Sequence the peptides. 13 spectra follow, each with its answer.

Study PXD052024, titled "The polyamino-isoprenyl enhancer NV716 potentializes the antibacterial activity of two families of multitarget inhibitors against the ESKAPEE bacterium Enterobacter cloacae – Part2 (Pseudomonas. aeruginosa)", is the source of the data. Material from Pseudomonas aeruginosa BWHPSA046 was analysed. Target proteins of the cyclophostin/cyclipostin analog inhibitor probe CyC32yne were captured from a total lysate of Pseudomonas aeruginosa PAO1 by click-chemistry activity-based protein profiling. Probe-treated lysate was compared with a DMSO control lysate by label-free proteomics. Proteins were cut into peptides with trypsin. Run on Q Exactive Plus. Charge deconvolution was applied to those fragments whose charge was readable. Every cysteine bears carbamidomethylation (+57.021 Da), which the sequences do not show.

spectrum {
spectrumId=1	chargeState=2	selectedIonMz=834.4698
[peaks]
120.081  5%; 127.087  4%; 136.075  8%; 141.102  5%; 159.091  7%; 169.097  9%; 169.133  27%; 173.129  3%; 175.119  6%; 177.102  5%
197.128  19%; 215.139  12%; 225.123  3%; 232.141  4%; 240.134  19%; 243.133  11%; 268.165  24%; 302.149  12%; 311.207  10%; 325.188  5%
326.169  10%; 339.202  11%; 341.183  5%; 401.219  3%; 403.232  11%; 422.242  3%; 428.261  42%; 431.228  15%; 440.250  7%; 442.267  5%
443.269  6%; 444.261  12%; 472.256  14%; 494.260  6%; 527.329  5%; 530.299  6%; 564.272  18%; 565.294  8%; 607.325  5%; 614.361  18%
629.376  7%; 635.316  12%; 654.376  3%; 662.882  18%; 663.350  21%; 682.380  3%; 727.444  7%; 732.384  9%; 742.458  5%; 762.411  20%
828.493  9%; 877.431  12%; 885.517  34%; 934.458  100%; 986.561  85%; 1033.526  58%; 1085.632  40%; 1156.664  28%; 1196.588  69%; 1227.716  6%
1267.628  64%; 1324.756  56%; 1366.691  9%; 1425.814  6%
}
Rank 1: ELTPAAVTGTLSVPVGR
Conf.: almost certain
Alternative assignments: none
Precursor mass error: -0.2 ppm; Protein match: Aspartate-semialdehyde dehydrogenase (asd, Q51344); Residues whose order the peaks leave open: E1-L2, P14-V15
Interpreted peaks: 986.56 y10+; 1324.76 y14+; 428.26 y4+; 1085.63 y11+; 885.52 y9+; 1156.66 y12+; 240.13 int(PAA); 614.36 y6+; 662.88 y14++; 215.14 a2+; 339.20 int(PAAV); 243.13 b2+; 326.17 b3-H2O+; 828.49 y8+; 565.29 b6-H2O+; 727.44 y7+; 440.25 int(PAAVT); 175.12 y1+; 494.26 b5-H2O+; 1227.72 y13+; 1425.81 y15+; 341.18 int(TPAA); 527.33 y5+; 232.14 y2+; 682.38 b7+; 225.12 b2-H2O+; 654.38 y14-NH3++

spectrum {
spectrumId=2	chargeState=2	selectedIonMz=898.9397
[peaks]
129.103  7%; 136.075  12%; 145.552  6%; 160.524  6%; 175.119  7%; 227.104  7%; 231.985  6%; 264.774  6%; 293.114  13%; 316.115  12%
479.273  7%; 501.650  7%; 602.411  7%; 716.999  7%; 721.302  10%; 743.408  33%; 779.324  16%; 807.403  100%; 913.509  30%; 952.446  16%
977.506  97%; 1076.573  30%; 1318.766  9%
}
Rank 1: YEGEELVGLPSSTIM(+15.99)R
Conf.: highly likely
Alternative assignments: none
Precursor mass error: -0.8 ppm; Protein match: High-affinity branched-chain amino acid transport ATP-binding protein BraG (braG, P21630); Residues whose order the peaks leave open: Y1-E2, G3-L6, G8-L9, P10-M15
Interpreted peaks: 807.40 y7+; 977.51 y9+; 743.41 y7-CH4SO+; 1076.57 y10+; 913.51 y9-CH4SO+; 293.11 b2+; 316.12 int(EGE); 136.08 immonium Y; 721.30 b6+; 175.12 y1+

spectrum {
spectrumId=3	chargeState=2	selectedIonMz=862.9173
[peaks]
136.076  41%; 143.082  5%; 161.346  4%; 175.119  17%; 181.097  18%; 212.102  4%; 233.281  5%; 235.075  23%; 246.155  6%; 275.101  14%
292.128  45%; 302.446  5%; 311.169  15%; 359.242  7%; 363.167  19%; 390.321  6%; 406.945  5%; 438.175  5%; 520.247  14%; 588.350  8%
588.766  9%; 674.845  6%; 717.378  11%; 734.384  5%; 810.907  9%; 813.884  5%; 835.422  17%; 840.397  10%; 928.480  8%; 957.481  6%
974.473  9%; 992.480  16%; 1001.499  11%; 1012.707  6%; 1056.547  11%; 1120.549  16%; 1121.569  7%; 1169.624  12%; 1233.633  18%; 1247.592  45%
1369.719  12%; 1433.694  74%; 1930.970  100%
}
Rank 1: YQAELQQM(+15.99)ETQLAR
Conf.: almost certain
Alternative assignments: none
Precursor mass error: +0.1 ppm; Residues whose order the peaks leave open: Y1-Q2, Q7-M8, T10-Q11
Interpreted peaks: 1433.69 y12+; 292.13 b2+; 136.08 immonium Y; 363.17 b3+; 1233.63 y10+; 175.12 y1+; 992.48 y8+; 1120.55 y9+; 275.10 b2-NH3+; 1169.62 y10-CH4SO+; 1056.55 y9-CH4SO+; 717.38 y6+; 974.47 y8-H2O+; 588.35 y5+; 928.48 y8-CH4SO+; 359.24 y3+; 246.16 y2+

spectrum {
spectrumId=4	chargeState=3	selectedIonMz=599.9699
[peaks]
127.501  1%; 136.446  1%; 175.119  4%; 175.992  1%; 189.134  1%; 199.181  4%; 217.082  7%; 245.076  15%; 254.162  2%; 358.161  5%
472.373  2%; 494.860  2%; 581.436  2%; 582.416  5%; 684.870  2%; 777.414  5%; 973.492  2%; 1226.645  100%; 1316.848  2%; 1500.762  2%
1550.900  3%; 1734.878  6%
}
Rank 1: DELVDPRPWCEIIR
Conf.: highly likely
Alternative assignments: none
Precursor mass error: -0.0 ppm; Residues whose order the peaks leave open: D1-E2, V4-D5, P6-R7, P8-I13
Interpreted peaks: 1226.65 y9+; 245.08 b2+; 217.08 a2+; 358.16 b3+; 777.41 y12++; 175.12 y1+; 973.49 y7+; 254.16 int(PR)

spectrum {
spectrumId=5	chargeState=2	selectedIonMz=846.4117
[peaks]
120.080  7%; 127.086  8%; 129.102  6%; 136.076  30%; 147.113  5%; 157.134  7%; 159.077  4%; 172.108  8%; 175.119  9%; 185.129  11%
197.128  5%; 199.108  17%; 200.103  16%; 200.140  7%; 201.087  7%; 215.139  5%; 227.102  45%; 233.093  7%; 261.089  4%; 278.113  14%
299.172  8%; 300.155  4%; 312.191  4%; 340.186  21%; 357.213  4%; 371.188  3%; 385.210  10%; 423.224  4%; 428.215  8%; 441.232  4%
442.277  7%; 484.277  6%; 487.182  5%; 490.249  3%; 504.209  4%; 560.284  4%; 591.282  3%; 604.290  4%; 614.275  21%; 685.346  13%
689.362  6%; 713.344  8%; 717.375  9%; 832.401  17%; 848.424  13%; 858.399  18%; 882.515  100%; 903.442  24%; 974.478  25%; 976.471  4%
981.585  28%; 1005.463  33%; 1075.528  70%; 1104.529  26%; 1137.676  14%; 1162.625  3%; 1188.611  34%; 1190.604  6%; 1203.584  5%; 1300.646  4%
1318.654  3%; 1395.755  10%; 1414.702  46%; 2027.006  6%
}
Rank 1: YNPEITAADLNDVEK
Conf.: almost certain
Alternative assignments: none
Precursor mass error: +2.3 ppm; Protein match: Lysine--tRNA ligase (lysS, Q9HXU0); Residues whose order the peaks leave open: Y1-N2, P3-E4, D12-E14
Interpreted peaks: 1075.53 y10+; 1414.70 y13+; 1188.61 y11+; 136.08 immonium Y; 974.48 y9+; 903.44 y8+; 340.19 int(PEI); 832.40 y7+; 278.11 b2+; 717.38 y6+; 129.10 y1-H2O+; 147.11 y1+; 487.18 b4-NH3+; 300.16 int(ADL); 261.09 b2-NH3+; 504.21 b4+; 357.21 y3-H2O+; 441.23 int(PEIT); 604.29 y5+; 490.25 y4+

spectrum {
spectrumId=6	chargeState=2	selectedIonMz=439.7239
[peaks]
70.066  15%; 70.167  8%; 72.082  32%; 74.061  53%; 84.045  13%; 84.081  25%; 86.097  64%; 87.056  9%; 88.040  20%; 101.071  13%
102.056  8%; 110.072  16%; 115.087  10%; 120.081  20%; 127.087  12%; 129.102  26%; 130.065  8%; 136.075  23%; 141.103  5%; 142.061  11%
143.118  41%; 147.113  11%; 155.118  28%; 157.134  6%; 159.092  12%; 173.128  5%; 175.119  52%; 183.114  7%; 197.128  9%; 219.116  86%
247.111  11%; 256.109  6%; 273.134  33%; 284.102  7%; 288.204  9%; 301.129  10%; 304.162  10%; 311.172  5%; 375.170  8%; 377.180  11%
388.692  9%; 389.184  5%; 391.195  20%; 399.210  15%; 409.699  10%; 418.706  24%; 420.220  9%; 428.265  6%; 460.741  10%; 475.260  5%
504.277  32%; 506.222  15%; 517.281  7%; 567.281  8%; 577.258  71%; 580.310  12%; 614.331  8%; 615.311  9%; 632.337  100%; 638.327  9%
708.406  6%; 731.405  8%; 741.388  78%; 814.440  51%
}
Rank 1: M(+15.99)VQLSER
Conf.: almost certain
Alternative assignments: none
Precursor mass error: +0.6 ppm; Protein match: Nucleoside diphosphate kinase (ndk, Q59636); Residues whose order the peaks leave open: none
Interpreted peaks: 632.34 y5+; 219.12 a2+; 86.10 immonium L/I; 175.12 y1+; 504.28 y4+; 72.08 immonium V; 391.20 y3+; 84.05 immonium E-H2O; 101.07 immonium Q; 247.11 b2+; 304.16 y2+; 615.31 y5-NH3+; 102.06 immonium E; 731.41 y6+; 375.17 b3+; 614.33 y5-H2O+; 183.11 b2-CH4SO+; 311.17 b3-CH4SO+

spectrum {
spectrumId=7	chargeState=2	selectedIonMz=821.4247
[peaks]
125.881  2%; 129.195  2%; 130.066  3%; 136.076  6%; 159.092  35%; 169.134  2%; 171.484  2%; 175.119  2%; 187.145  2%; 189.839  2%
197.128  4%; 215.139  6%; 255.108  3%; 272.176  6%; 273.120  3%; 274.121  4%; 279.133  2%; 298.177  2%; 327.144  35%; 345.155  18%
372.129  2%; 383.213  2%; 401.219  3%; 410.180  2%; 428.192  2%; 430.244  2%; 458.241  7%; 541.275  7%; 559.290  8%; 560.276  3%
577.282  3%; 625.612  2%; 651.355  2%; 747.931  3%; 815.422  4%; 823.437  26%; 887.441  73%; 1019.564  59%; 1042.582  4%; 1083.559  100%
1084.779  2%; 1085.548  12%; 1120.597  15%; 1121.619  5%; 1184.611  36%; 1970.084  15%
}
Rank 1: ASWITPVPGGVGPM(+15.99)TR
Conf.: highly likely
Alternative assignments: none
Precursor mass error: +0.2 ppm; Protein match: Bifunctional protein FolD (folD, Q9I2U6); Residues whose order the peaks leave open: A1-W3, P6-V7, P8-V11, G12-T15
Interpreted peaks: 1083.56 y11+; 887.44 y9+; 1019.56 y11-CH4SO+; 1184.61 y12+; 159.09 immonium W; 327.14 b3-H2O+; 823.44 y9-CH4SO+; 345.16 b3+; 559.29 b5+; 541.28 b5-H2O+; 458.24 b4+; 215.14 int(IT); 274.12 int(SW); 197.13 int(PV); 401.22 int(WIT); 577.28 y5+; 430.24 a4+; 169.13 int(PV-CO); 298.18 int(TPV); 175.12 y1+; 187.15 int(IT-CO)

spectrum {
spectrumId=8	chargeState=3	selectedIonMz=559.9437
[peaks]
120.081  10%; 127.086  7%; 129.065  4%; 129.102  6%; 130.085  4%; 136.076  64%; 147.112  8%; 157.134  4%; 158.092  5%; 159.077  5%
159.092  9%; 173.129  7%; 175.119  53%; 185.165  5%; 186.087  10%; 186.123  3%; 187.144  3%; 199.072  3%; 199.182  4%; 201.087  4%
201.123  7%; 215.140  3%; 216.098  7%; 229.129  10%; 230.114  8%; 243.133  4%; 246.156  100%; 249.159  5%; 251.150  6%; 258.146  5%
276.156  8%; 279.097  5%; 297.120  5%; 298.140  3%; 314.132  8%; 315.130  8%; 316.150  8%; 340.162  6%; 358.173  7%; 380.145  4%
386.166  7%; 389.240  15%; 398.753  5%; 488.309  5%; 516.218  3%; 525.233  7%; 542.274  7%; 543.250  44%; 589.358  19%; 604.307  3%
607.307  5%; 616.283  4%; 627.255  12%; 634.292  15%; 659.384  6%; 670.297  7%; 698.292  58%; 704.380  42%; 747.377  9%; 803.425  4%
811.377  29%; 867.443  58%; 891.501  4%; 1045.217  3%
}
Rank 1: LHGM(+15.99)GDALYDTVIEK
Conf.: almost certain
Alternative assignments: none
Precursor mass error: +0.8 ppm; Residues whose order the peaks leave open: L1-H2, G3-D6
Interpreted peaks: 136.08 immonium Y; 698.29 b7+; 867.44 y7+; 704.38 y6+; 811.38 b8+; 589.36 y5+; 634.29 b7-CH4SO+; 389.24 y3+; 627.26 b6+; 747.38 b8-CH4SO+; 276.16 y2+; 314.13 b6++; 147.11 y1+; 316.15 int(DTV); 173.13 int(TV-CO); 201.12 int(TV); 670.30 a7+; 251.15 b2+; 129.10 y1-H2O+; 279.10 int(YD); 488.31 y4+; 258.15 y2-H2O+; 243.13 int(IE); 380.15 int(YDT); 130.09 y1-NH3+; 215.14 int(IE-CO); 298.14 int(DTV-H2O)

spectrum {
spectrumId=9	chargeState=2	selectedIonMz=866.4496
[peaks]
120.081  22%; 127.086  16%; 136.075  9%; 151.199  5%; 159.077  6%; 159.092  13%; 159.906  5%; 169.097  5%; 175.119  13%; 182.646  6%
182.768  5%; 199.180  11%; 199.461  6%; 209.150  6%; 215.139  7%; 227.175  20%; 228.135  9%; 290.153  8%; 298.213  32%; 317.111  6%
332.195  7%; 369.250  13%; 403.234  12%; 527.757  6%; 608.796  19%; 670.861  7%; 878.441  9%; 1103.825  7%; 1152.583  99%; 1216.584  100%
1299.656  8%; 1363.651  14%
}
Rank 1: LLAAFPAIM(+15.99)TYWYR
Conf.: highly likely
Alternative assignments: none
Precursor mass error: -0.5 ppm; Residues whose order the peaks leave open: P6-Y13
Interpreted peaks: 1216.58 y9+; 1152.58 y9-CH4SO+; 298.21 b3+; 120.08 immonium F; 227.18 b2+; 608.80 y9++; 1363.65 y10+; 159.09 immonium W; 175.12 y1+; 369.25 b4+; 403.23 int(LAAF); 199.18 a2+; 136.08 immonium Y; 290.15 int(AAF); 1299.66 y10-CH4SO+; 169.10 int(PA)

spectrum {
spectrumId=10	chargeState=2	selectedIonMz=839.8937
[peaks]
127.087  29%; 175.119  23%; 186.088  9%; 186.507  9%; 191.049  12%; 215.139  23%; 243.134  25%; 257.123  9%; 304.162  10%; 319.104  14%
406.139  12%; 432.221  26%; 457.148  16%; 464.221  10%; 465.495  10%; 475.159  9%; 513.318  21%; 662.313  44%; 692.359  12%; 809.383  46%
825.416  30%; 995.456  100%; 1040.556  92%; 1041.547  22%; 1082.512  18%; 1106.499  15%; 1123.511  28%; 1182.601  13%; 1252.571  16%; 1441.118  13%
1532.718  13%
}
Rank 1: LEGQQQWFTEEQR
Conf.: almost certain
Alternative assignments: none
Precursor mass error: -1.1 ppm; Protein match: Nuclease SbcCD subunit C (sbcC, Q9HWB8); Residues whose order the peaks leave open: L1-E2, G3-Q5, T9-E10, E11-Q12
Interpreted peaks: 995.46 y7+; 809.38 y6+; 662.31 y5+; 1123.51 y8+; 432.22 y3+; 243.13 b2+; 215.14 a2+; 175.12 y1+; 1106.50 y8-NH3+; 186.09 int(GQ); 257.12 int(QQ)

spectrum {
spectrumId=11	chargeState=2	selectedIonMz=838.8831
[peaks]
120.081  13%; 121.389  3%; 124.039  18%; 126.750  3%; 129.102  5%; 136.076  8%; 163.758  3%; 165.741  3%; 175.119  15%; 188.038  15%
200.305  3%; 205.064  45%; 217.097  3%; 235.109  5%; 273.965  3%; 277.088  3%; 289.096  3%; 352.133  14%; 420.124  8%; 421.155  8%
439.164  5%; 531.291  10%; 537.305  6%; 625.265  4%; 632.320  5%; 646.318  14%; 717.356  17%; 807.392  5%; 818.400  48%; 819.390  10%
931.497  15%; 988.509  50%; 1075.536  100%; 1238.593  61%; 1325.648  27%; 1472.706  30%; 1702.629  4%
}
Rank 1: GM(+15.99)FSYSGLTADQVER
Conf.: almost certain
Alternative assignments: none
Precursor mass error: +0.3 ppm; Protein match: Aspartate aminotransferase (aspC, P72173); Residues whose order the peaks leave open: G1-M2, Q12-E14
Interpreted peaks: 1075.54 y10+; 1238.59 y11+; 988.51 y9+; 818.40 y7+; 205.06 b2+; 1472.71 y13+; 1325.65 y12+; 717.36 y6+; 931.50 y8+; 175.12 y1+; 646.32 y5+; 352.13 b3+; 120.08 immonium F; 531.29 y4+; 136.08 immonium Y; 421.16 b4-H2O+; 235.11 int(FS); 439.16 b4+; 625.27 b6-CH4SO+; 217.10 int(FS-H2O)

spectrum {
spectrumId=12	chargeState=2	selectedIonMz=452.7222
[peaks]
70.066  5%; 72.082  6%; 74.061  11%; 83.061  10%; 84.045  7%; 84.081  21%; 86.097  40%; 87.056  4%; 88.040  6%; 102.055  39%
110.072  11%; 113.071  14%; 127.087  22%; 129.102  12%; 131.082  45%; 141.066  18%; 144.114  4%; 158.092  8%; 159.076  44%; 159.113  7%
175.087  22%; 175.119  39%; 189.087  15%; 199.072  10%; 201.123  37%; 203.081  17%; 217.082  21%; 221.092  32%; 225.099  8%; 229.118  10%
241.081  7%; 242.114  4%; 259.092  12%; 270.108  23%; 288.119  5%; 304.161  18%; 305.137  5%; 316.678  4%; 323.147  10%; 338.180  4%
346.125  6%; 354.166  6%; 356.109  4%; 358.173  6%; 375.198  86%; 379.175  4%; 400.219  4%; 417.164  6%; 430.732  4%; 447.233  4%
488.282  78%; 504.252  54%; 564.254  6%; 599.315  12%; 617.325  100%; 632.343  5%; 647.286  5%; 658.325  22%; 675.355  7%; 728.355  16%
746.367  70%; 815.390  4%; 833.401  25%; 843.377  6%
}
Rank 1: ASEEIAER
Conf.: almost certain
Alternative assignments: none
Precursor mass error: +0.1 ppm; Protein match: Universal stress protein (ALP65_03397, A0A069Q7U2); Residues whose order the peaks leave open: none
Interpreted peaks: 617.33 y5+; 375.20 y3+; 488.28 y4+; 746.37 y6+; 131.08 a2+; 159.08 b2+; 86.10 immonium L/I; 175.12 y1+; 102.06 immonium E; 833.40 y7+; 270.11 b3-H2O+; 217.08 int(SE); 304.16 y2+; 141.07 b2-H2O+; 728.36 y6-H2O+; 189.09 int(SE-CO); 259.09 int(EE); 599.32 y5-H2O+; 199.07 int(SE-H2O); 158.09 y1-NH3+; 84.05 immonium E-H2O; 241.08 int(EE-H2O); 417.16 b4+; 346.13 int(SEE); 358.17 y3-NH3+; 288.12 b3+; 815.39 y7-H2O+

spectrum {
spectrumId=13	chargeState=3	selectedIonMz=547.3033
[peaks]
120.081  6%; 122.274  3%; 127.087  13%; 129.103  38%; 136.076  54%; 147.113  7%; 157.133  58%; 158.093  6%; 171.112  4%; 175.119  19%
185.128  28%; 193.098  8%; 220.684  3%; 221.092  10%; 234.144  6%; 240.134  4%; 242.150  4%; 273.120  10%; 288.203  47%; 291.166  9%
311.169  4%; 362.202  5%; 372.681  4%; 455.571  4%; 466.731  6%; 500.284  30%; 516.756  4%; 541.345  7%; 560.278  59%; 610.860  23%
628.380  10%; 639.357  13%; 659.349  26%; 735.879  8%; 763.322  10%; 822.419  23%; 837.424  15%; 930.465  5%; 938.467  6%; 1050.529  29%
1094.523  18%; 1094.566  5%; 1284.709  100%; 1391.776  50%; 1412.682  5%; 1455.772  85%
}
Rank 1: ALGNPARPM(+15.99)AAIVAGSK
Conf.: highly likely
Alternative assignments: none
Precursor mass error: +0.3 ppm; Protein match: Phosphoglycerate kinase (pgk, Q9I5Y4); Residues whose order the peaks leave open: A1-L2, P5-V13
Interpreted peaks: 1284.71 y13+; 1455.77 y15+; 157.13 a2+; 1391.78 y15-CH4SO+; 129.10 y1-H2O+; 185.13 b2+; 291.17 y3+; 147.11 y1+; 234.14 y2+; 362.20 y4+; 242.15 b3+